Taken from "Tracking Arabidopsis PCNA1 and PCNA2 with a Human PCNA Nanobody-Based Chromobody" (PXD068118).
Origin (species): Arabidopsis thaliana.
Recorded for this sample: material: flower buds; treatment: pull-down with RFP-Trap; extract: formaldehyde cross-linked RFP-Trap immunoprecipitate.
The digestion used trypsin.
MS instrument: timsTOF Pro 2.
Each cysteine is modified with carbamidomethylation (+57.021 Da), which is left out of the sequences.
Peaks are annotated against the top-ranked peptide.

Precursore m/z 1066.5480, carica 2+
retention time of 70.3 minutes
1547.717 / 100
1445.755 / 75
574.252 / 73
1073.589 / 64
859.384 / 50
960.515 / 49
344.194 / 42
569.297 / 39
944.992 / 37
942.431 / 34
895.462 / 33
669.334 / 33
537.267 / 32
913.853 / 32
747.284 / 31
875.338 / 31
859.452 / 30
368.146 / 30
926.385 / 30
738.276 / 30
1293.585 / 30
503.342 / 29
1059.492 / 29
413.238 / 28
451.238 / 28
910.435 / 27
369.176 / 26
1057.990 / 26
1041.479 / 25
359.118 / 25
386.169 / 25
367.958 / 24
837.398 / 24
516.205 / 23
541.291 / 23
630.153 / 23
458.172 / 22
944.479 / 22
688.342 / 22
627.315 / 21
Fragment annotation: 344.19 (b3); 574.25 (b5); 669.33 (b6-H2O); 859.38 (b8); 859.45 (y8); 944.48 (y18 2+); 960.52 (y9); 1041.48 (b10-H2O); 1059.49 (b10); 1073.59 (y10); 1445.76 (y14)
Peptide call: MLVDDIGDVTITNDGATILR (90%)
Error: -0.8 ppm | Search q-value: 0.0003 | Measured neutral mass: 2131.081 Da